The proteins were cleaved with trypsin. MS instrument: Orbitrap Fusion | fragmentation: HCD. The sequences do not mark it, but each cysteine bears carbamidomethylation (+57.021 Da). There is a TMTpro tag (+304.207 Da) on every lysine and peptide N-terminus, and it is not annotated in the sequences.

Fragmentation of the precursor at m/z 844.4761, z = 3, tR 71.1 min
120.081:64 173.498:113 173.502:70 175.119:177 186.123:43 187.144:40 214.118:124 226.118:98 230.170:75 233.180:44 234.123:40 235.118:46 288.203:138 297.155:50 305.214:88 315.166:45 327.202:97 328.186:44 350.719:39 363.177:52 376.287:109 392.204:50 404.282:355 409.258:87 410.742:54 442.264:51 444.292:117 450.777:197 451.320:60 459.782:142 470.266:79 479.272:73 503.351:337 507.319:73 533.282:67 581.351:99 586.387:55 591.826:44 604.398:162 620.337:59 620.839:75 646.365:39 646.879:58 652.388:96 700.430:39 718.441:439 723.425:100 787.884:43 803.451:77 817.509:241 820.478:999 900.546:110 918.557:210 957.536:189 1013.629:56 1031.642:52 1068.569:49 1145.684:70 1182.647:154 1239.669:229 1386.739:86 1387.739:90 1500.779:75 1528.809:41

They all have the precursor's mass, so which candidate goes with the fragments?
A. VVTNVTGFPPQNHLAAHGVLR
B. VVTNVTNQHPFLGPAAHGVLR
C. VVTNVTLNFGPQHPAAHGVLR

Option: C; peptide: VVTNVTLNFGPQHPAAHGVLR.

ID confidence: 99%
Labelled peaks: {"y8": 820.478, "b4": 718.441, "b1": 404.282, "b2": 503.351, "b5": 817.509, "y12": 1239.669, "b6": 918.557, "y9": 957.536, "y1": 175.119, "b3": 604.398, "y11": 1182.647, "y2": 288.203, "int. NV": 214.118, "y4": 444.292, "b6-18": 900.546, "a1": 376.287, "y7": 723.425, "y5": 581.351, "int. PQ": 226.118, "y6": 652.388, "y13 iso1": 1387.739, "intact tag": 305.214, "y13": 1386.739, "y8-17": 803.451, "y12(2+) iso1": 620.839, "y14": 1500.779, "y9(2+)": 479.272, "b8": 1145.684, "int. PAAHGV": 533.282, "immonium F": 120.081, "y12(2+)": 620.337, "b7-18": 1013.629, "b3-18": 586.387, "y8(2+)": 410.742, "int. PQH": 363.177, "b7": 1031.642, "int. VTN-18": 297.155, "y10-17": 1068.569, "int. HP": 235.118, "int. VTN": 315.166, "y11(2+)": 591.826, "int. NV-28": 186.123, "b4-18": 700.430}